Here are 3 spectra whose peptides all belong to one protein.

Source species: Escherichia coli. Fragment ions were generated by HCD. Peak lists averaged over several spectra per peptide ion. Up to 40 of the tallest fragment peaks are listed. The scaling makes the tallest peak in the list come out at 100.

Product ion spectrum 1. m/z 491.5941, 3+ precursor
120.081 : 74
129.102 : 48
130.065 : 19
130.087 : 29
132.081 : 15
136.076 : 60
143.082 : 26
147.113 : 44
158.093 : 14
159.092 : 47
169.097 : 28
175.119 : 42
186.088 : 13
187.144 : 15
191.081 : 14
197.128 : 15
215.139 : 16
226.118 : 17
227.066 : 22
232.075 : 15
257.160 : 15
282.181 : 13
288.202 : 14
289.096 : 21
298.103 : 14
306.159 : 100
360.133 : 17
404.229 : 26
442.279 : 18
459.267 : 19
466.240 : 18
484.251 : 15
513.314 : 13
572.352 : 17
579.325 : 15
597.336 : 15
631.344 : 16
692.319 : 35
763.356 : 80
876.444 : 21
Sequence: AAAGGVGLIAC[Carbamidomethyl]QWAK
Certainty: 0.99
Other possibilities: none found
Annotation: 147.113: y1; 404.229: y3; 692.319: y5; 763.356: y6; 876.444: y7; 143.082: b2; 484.251: b7; 597.336: b8; 129.102: y1-H2O; 130.087: y1-NH3; 466.240: b7-H2O; 579.325: b8-H2O; 186.088: AGG internal; 360.133: AC[Carbamidomethyl]Q internal; 159.092: imm(W)

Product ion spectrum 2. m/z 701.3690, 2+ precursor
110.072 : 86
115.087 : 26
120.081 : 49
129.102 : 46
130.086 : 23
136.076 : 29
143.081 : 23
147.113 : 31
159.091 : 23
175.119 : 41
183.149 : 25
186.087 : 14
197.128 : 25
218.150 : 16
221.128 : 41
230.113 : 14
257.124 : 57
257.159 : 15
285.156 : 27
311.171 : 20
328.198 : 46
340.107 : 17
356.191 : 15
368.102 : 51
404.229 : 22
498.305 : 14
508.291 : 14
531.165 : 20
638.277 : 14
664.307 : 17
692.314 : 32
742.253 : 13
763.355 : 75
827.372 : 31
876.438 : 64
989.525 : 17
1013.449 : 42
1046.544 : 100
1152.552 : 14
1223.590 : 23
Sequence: AAGGVGLIAC[Carbamidomethyl]QWAK
Certainty: 0.99
Other possibilities: none found
Annotation: 147.113: y1; 218.150: y2; 404.229: y3; 692.314: y5; 763.355: y6; 876.438: y7; 989.525: y8; 1046.544: y9; 143.081: b2; 257.124: b4; 356.191: b5; 129.102: y1-H2O; 130.086: y1-NH3; 508.291: b7-H2O; 115.087: a2; 328.198: a5; 186.087: AGG internal; 285.156: AGGV internal; 159.091: imm(W)

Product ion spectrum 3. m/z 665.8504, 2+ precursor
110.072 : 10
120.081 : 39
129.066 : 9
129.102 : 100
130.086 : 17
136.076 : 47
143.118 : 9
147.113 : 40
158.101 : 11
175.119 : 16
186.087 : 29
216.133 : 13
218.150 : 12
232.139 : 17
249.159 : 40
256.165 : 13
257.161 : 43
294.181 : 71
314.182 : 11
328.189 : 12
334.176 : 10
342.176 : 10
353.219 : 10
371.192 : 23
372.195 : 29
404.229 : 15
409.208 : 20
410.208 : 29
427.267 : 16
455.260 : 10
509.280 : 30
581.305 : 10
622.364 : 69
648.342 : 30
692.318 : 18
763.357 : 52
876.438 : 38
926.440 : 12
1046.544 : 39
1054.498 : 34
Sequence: AGGVGLIAC[Carbamidomethyl]QWAK
Certainty: 0.99
Other possibilities: none found
Annotation: 147.113: y1; 218.150: y2; 404.229: y3; 692.318: y5; 763.357: y6; 876.438: y7; 1046.544: y9; 129.066: b2; 186.087: b3; 342.176: b5; 455.260: b6; 129.102: y1-H2O; 130.086: y1-NH3; 314.182: a5; 427.267: a6

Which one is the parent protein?
Quinone oxidoreductase 1 (qorA, P28304).

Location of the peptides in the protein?
AAAGGVGLIACQWAK (148-162), AAGGVGLIACQWAK (149-162), AGGVGLIACQWAK (150-162).

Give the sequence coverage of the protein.
15 of 327 amino acid residues (5%).